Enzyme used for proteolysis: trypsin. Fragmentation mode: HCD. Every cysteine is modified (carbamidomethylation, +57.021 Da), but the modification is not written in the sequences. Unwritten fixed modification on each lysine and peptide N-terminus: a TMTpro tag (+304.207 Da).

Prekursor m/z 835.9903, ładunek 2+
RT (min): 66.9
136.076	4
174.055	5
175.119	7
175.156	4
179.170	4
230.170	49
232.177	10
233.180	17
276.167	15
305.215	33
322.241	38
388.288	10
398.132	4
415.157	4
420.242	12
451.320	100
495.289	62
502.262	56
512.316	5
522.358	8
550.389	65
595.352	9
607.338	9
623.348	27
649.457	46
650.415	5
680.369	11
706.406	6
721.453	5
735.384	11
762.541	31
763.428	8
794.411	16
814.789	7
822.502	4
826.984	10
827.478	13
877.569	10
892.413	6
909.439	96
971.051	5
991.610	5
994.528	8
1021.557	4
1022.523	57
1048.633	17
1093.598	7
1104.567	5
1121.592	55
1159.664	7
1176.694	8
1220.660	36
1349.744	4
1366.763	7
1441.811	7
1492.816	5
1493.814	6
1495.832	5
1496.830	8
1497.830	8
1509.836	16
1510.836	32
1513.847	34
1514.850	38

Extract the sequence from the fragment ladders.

With m/z 835.9903 and charge 2+, the precursor has a neutral mass of 1669.966 Da.

y-ion ladder, read starting at the C-terminus, from H2O plus a proton (19.018):
y1 451.320: +432.302 = K(+304.21)
y2 550.389: +99.069 = V
y3 649.457: +99.068 = V
y4 762.541: +113.084 = L/I
y5 877.569: +115.028 = D
y6 991.610: +114.041 = N
y7 1048.633: +57.023 = G
y8 1176.694: +128.061 = Q
End of the y ladder to MH+: 494.28 = W(+3.99) with the terminal +304.21

b-ion series, N-terminus onward, starting at 1.007 (a proton):
b1 495.289: +494.282 = W(+3.99) with the terminal +304.21
b2 623.348: +128.059 = Q
b3 680.369: +57.021 = G
b4 794.411: +114.042 = N
b5 909.439: +115.028 = D
b6 1022.523: +113.084 = L/I
b7 1121.592: +99.069 = V
b8 1220.660: +99.068 = V
Remainder from the last b ion to MH+ minus water: 432.30 = K(+304.21)

The assignment is W(+3.99)QGNDIVVK, and calculation gives its mass as 1669.965 Da. Caveat: nothing in these steps tells L from I.

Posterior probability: 0.90
Peak assignments: 305.215 tag ion | 415.157 internal QGND | 451.320 y1 | 495.289 b1 | 550.389 y2 | 595.352 a2 | 623.348 b2 | 649.457 y3 | 680.369 b3 | 762.541 y4 | 794.411 b4 | 826.984 precursor-H2O^2 | 827.478 precursor-NH3^2 | 877.569 y5 | 892.413 b5-NH3 | 909.439 b5 | 991.610 y6 | 994.528 a6 | 1022.523 b6 | 1048.633 y7 | 1093.598 a7 | 1104.567 b7-NH3 | 1121.592 b7 | 1159.664 y8-NH3 | 1176.694 y8 | 1220.660 b8